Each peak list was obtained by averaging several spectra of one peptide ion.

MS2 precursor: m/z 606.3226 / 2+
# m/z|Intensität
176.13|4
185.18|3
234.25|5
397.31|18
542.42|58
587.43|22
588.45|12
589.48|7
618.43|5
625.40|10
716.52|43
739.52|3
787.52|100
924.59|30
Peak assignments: y5 587.43, y6 +E 716.52, y7 +A 787.52, y8 +H 924.59, b6 625.40, a4 397.31
ID: SSLHAEIAEVR
Assignment confidence: 0.90
PTMs: none | Molecular formula: C51H86N16O18 | Intensity explained: 70% | Bonds covered: 4 of 10

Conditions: The specimen is from Zea mays. MS2 fragmentation method: HCD. MS2 resolution: low (0.5 m/z tolerance).